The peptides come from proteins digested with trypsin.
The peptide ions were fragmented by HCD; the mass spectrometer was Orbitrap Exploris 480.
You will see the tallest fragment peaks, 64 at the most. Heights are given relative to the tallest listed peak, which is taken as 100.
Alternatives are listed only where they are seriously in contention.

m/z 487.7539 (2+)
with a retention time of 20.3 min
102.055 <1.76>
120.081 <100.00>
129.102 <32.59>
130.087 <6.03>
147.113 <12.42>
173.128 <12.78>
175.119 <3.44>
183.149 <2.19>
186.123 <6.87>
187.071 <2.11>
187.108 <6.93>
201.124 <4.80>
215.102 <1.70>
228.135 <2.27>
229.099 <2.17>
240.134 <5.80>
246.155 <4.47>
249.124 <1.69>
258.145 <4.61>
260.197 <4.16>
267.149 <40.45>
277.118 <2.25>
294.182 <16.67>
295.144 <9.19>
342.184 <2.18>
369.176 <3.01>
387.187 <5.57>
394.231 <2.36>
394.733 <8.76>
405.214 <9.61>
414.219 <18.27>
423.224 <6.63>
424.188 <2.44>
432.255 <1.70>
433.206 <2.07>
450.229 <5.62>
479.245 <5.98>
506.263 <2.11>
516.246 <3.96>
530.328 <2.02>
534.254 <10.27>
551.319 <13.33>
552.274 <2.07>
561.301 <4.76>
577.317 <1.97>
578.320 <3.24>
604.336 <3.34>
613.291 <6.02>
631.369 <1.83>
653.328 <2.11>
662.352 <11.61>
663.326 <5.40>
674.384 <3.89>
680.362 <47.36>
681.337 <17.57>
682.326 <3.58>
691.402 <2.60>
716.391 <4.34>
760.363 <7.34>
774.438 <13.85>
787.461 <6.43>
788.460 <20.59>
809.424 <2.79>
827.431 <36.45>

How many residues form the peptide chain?
Its length is 7 residues.

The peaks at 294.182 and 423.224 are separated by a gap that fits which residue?
The distance between the peaks is 129.042, which fits the residue mass of glutamate (E), 129.043.

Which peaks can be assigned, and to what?
m/z 147.113: y1
m/z 294.182: y2
m/z 423.224: y3
m/z 551.319: y4
m/z 680.362: y5
m/z 827.431: y6
m/z 414.219: y6^2
m/z 295.144: b2
m/z 424.188: b3
m/z 129.102: y1-H2O
m/z 130.087: y1-NH3
m/z 405.214: y3-H2O
m/z 662.352: y5-H2O
m/z 809.424: y6-H2O
m/z 267.149: a2
m/z 240.134: internal EK-H2O
m/z 249.124: internal FE-CO
m/z 258.145: internal EK
m/z 277.118: internal FE
m/z 369.176: internal EKE-H2O
m/z 387.187: internal EKE
m/z 534.254: internal FEKE
m/z 102.055: Imm-E
m/z 120.081: Imm-F

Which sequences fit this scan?
FFEKEFK
Match confidence: near certain, 99%

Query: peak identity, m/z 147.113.
m/z 147.113: y1, the last residue (K), charge 1+.

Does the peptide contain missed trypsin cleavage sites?
1; cleavage was missed after K4.

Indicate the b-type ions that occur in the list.
b2 and b3.

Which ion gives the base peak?
The ion Imm-F accounts for m/z 120.081: the immonium ion of phenylalanine.